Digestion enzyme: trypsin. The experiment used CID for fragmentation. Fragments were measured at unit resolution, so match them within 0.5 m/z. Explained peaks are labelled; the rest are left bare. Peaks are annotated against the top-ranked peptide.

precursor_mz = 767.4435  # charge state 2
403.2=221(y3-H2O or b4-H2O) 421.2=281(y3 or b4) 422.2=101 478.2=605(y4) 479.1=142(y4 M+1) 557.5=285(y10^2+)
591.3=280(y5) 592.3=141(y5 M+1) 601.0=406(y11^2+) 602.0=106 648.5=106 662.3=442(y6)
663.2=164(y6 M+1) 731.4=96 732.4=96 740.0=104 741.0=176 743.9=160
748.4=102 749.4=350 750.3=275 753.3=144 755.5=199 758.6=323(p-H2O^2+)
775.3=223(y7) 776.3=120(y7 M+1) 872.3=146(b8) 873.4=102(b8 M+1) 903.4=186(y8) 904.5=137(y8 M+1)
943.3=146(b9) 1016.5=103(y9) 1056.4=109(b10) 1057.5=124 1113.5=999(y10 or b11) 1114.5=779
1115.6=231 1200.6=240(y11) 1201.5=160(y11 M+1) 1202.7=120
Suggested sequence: YGLSPIQLALGFVR
Probability: 99%
Elemental formula: C73H116N18O18
Monoisotopic mass: 1532.8715 Da
Explained intensity: 65%
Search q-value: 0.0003
Precursor neutral mass: 1532.872 Da
Order not fixed by the main ion series: Y1-L3, G11-R14